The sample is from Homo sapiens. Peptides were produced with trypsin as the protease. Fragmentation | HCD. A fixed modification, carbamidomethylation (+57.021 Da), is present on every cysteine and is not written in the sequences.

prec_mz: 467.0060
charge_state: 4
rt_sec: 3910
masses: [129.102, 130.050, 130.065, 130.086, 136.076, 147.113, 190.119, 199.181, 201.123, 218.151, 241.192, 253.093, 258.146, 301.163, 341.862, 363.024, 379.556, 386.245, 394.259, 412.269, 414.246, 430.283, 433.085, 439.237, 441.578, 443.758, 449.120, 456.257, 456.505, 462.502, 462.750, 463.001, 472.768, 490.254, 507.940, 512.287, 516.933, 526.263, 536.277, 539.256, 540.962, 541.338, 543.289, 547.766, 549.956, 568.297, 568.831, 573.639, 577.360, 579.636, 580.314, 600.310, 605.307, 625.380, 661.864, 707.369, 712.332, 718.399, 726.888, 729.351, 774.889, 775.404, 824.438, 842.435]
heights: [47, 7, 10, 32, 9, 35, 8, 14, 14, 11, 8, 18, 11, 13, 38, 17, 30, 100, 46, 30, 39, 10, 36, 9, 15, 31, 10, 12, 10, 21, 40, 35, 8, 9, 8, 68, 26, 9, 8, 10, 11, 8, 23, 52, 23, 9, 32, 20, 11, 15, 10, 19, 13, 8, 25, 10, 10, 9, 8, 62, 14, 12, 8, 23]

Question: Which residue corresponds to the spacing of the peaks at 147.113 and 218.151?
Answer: The peaks are 71.038 apart, matching alanine (A) with residue mass 71.037.

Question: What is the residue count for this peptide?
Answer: Peptide length = 16 residues.

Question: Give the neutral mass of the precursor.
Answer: That works out to 1863.995 Da: (m/z − 1.00728) × 4.

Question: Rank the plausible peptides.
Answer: [Carbamyl]-RTLEGELHDLRGQVAK
How sure: 99%
Close rivals: none close

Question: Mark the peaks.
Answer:
129.102,y1-H2O+
130.086,y1-NH3+
147.113,y1+
201.123,y2-NH3+
218.151,y2+
253.093,HD internal
301.163,b2+
341.862,y9+++
379.556,y10+++
386.245,y7++
414.246,b3+
441.578,y12+++
443.758,y8++
462.502,parent-H2O++++
462.750,parent-NH3++++
463.001,parent-NH3++++ M+1
490.254,b8++
512.287,y9++
516.933,b13+++
526.263,b4-NH3+
539.256,b9-NH3++
543.289,b4+
547.766,b9++
549.956,b14+++
568.831,y10++
573.639,b15+++
600.310,b5+
661.864,y12++
712.332,b6-NH3+
729.351,b6+
774.889,b13++
824.438,b14++
842.435,b7+

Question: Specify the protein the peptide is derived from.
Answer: Prelamin-A/C (LMNA, P02545), residues 156 to 171.

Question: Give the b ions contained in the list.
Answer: b2, b3, b4, b5, b6, b7, b8, b9, b13, b14 and b15.